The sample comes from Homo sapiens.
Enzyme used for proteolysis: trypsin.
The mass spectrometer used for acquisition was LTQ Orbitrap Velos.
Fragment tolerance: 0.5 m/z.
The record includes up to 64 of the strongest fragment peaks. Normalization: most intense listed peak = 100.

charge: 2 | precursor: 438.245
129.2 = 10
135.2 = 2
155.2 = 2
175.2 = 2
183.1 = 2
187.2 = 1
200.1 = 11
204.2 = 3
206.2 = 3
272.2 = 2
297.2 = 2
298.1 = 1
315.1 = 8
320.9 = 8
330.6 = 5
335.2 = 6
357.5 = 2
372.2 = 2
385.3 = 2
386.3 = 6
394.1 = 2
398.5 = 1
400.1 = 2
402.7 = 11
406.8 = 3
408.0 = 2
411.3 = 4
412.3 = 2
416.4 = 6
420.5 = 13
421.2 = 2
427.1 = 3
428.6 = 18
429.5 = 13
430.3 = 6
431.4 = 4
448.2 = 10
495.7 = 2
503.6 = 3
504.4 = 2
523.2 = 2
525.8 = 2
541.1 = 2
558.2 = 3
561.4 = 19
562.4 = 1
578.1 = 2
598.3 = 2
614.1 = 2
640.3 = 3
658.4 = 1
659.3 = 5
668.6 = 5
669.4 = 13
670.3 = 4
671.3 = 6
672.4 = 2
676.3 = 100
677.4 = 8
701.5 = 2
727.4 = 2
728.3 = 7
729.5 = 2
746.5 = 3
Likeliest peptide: AKDILC(cam)R
How sure: 99%
Explained intensity: 48%; Bonds covered: 6 of 6; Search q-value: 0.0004; Protein match: DNA-directed RNA polymerase II subunit RPB1 (POLR2A, P24928); Protein positions: 1154-1160; Order not fixed by the main ion series: none
Peak identities:
| m/z | ion |
|---|---|
| 200.1 | b_2 |
| 297.2 | b_3-H2O |
| 315.1 | b_3 |
| 335.2 | y_2 |
| 402.7 | y_6++ |
| 411.3 | b_4-NH3 |
| 448.2 | y_3 |
| 561.4 | y_4 |
| 562.4 | y_4 isotope |
| 659.3 | y_5-NH3 |
| 676.3 | y_5 |
| 677.4 | y_5 isotope |
| 701.5 | b_6 |